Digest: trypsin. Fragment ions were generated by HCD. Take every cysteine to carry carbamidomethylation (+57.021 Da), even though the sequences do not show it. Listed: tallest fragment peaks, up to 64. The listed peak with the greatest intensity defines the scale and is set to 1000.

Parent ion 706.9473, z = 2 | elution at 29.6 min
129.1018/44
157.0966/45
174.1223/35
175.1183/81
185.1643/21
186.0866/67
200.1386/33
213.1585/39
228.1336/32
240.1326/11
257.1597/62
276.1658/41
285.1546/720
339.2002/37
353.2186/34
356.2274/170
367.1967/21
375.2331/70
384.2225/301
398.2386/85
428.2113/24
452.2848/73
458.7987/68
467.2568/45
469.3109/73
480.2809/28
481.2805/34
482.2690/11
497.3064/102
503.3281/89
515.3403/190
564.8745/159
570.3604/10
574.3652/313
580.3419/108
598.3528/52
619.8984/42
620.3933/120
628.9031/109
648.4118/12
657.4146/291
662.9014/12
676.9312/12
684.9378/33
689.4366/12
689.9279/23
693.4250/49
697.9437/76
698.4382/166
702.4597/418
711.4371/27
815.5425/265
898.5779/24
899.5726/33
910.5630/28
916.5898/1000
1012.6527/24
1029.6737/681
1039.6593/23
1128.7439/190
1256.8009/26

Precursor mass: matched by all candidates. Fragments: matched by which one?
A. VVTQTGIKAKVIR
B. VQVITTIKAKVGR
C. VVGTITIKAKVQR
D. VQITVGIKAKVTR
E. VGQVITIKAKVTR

Result: E, VGQVITIKAKVTR. Count the b and y ions that match: 3 for A, 4 for B, 3 for C, 13 for D and 24 for E.

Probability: 99%
Peak annotations: 916.5898 = y8, 285.1546 = b3, 1029.6737 = y9, 702.4597 = y6, 574.3652 = y5, 384.2225 = b4, 657.4146 = y12²⁺, 815.5425 = y7, 515.3403 = y9²⁺, 1128.7439 = y10, 356.2274 = a4, 698.4382 = prec-NH3²⁺, 564.8745 = y10²⁺, 620.3933 = y11-NH3²⁺, 628.9031 = y11²⁺, 580.3419 = b6-H2O, 497.3064 = b5, 503.3281 = y4, 398.2386 = internal-GQVI, 175.1183 = y1, 697.9437 = prec-H2O²⁺, 469.3109 = a5, 375.2331 = y3, 458.7987 = y8²⁺, 186.0866 = internal-GQ, 257.1597 = a3, 598.3528 = b6, 693.4250 = b7-H2O, 157.0966 = b2, 129.1018 = a2, 619.8984 = b12²⁺, 276.1658 = y2, 213.1585 = internal-VI, 200.1386 = internal-KA, 228.1336 = internal-QV, 480.2809 = b5-NH3, 910.5630 = b9, 711.4371 = b7, 1256.8009 = y11, 898.5779 = y8-H2O, 1012.6527 = y9-NH3, 185.1643 = internal-VI-CO, 367.1967 = b4-NH3, 648.4118 = y12-H2O²⁺, 570.3604 = a6